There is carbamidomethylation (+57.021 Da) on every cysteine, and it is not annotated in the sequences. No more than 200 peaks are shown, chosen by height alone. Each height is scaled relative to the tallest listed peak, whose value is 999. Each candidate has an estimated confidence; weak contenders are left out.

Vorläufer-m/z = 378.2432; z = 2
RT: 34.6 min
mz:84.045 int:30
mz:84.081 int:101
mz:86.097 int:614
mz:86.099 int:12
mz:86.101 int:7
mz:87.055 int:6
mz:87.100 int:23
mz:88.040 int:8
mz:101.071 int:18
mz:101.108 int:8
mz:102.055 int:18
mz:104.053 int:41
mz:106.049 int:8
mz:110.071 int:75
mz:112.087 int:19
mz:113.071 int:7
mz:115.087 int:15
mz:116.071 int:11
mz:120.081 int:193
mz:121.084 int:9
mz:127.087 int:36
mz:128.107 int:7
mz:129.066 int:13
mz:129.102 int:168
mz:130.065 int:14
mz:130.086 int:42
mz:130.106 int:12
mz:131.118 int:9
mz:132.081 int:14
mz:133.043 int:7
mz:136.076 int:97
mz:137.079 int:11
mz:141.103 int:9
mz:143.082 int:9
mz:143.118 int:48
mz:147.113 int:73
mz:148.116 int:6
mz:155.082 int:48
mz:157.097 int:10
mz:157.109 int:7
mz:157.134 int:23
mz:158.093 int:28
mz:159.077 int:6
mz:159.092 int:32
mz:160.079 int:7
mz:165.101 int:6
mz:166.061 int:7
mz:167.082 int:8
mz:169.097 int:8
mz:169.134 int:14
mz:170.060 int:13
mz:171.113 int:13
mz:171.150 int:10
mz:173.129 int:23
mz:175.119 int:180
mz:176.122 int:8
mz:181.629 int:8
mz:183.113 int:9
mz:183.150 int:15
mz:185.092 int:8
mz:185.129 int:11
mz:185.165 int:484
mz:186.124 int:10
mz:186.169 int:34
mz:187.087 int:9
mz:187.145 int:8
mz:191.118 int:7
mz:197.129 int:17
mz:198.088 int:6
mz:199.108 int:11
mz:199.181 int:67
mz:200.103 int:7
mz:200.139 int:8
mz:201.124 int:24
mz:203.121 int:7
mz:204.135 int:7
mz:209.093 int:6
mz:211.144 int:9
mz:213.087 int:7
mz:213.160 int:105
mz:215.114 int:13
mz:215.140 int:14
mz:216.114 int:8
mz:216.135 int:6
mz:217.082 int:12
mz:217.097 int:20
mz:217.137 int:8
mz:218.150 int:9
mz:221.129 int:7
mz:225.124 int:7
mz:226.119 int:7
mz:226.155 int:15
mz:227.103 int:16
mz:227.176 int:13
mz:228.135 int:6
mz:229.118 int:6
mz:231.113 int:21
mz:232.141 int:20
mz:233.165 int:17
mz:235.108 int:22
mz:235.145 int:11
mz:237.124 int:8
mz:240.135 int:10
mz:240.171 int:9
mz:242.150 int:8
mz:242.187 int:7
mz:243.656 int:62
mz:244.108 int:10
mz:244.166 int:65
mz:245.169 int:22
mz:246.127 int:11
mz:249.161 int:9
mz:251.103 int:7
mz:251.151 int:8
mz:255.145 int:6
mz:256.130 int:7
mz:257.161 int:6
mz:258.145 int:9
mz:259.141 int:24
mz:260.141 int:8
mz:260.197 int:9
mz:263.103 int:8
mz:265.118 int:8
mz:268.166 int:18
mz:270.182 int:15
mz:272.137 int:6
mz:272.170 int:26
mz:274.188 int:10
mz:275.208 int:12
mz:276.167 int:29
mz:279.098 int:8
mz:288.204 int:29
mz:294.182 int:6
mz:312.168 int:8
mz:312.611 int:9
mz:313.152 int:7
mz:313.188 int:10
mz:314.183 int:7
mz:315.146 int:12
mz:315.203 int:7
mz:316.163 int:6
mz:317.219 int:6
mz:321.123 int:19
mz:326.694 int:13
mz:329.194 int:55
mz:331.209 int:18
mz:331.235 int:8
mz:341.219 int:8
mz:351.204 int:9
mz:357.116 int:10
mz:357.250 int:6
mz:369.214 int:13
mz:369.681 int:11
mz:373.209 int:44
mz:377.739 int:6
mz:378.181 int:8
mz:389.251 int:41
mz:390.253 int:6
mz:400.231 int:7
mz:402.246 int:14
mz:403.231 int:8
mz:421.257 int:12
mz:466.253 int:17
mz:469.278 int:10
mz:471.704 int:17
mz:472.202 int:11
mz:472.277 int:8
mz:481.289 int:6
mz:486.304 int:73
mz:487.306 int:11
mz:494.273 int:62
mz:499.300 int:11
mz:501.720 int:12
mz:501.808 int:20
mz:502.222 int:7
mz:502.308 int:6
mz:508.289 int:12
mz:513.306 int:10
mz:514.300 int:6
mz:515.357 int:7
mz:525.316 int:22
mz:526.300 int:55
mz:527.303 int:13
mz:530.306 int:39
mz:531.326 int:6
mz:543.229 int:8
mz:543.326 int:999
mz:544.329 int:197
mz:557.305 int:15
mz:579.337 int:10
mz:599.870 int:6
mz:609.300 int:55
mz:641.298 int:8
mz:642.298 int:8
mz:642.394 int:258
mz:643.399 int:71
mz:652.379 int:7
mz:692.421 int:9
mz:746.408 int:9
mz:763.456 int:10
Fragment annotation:
  543.326 y5
  86.097 immonium L/I
  185.165 a2
  642.394 y6
  544.329 y5 iso1
  175.119 y1
  129.102 internal-VG-CO
  213.160 b2
  486.304 y4
  643.399 y6 iso1
  243.656 y4^2+
  526.300 y5-NH3
  155.082 internal-GP
  389.251 y3
  127.087 internal-GP-CO
  186.169 a2 iso1
  276.167 y2
  158.093 y1-NH3
  272.170 y5^2+
  259.141 y2-NH3
  525.316 y5-H2O
  112.087 immonium R-NH3
  268.166 internal-GPL
  197.129 internal-LT-H2O
  270.182 b3
  183.150 internal-PL-CO
  215.140 internal-LT
  527.303 y5-NH3 iso1
  369.214 internal-GPLT
  130.106 internal-VG-CO iso1
  235.145 y4-NH3^2+
  487.306 y4 iso1
  313.188 y6-NH3^2+
  157.097 internal-VG
  469.278 y4-NH3
  211.144 internal-PL
  187.145 internal-LT-CO
  176.122 y1 iso1
  242.187 a3
  157.109 y1-H2O
  390.253 y3 iso1
Best match: IVGPLTR
Reliability: 99%
PTMs: none; Elemental formula: C34H62N10O9; Calculated mass: 754.4701 Da; Precursor mass error: +2.3 ppm; Intensity explained: 59%; Backbone bonds with an ion: 6 of 6; Stretches of unproven order: none

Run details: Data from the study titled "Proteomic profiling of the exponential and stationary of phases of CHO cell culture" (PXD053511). The analysed material came from Cricetulus griseus. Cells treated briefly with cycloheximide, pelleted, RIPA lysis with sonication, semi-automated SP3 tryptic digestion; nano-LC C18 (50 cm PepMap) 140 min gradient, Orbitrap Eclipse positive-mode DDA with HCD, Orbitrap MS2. Experimental condition: strain: CHO-K1GS (non-antibody producing); material: cell pellet; medium: CD FortiCHO with 4 mM L-glutamine; treatment: cycloheximide before harvest; dose: 100 µg/ml for 5 min; time: 96 h (exponential phase). Proteolysis: trypsin. Fragmentation was carried out by HCD, with Orbitrap Eclipse as the instrument.